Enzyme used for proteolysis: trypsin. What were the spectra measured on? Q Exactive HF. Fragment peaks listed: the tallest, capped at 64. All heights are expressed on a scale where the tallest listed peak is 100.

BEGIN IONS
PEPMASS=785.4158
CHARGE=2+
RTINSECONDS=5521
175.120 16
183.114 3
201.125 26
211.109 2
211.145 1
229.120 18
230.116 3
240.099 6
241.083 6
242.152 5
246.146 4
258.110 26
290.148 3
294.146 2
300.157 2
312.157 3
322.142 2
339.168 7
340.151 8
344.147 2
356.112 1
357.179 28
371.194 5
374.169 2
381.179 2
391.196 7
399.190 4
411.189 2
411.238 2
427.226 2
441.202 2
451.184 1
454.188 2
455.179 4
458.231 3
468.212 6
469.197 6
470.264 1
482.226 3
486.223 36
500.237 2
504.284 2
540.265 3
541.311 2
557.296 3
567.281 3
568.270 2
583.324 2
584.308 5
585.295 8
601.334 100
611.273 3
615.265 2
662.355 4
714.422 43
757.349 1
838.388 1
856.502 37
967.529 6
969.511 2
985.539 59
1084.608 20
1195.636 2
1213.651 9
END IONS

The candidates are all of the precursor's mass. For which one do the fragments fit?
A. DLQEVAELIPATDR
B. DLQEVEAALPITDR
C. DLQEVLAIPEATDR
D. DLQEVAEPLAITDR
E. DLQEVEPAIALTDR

B

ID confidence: confident, 99%
Peak annotations: 175.120 is y1, 201.125 is a2, 211.109 is b2-H2O, 211.145 is internal-LP, 229.120 is b2, 230.116 is internal-QE-CO, 240.099 is internal-QE-H2O, 242.152 is internal-LQ, 258.110 is internal-QE, 290.148 is y2, 300.157 is internal-VEA, 339.168 is b3-H2O, 340.151 is b3-NH3, 357.179 is b3, 371.194 is internal-LQE, 374.169 is y3-NH3, 391.196 is y3, 458.231 is a4, 468.212 is b4-H2O, 469.197 is b4-NH3, 470.264 is internal-LQEV, 486.223 is b4, 504.284 is y4, 557.296 is a5, 567.281 is b5-H2O, 568.270 is b5-NH3, 583.324 is y5-H2O, 584.308 is y5-NH3, 585.295 is b5, 601.334 is y5, 662.355 is y12-H2O²⁺, 714.422 is y6, 856.502 is y8, 967.529 is y9-H2O, 985.539 is y9, 1084.608 is y10, 1195.636 is y11-H2O, 1213.651 is y11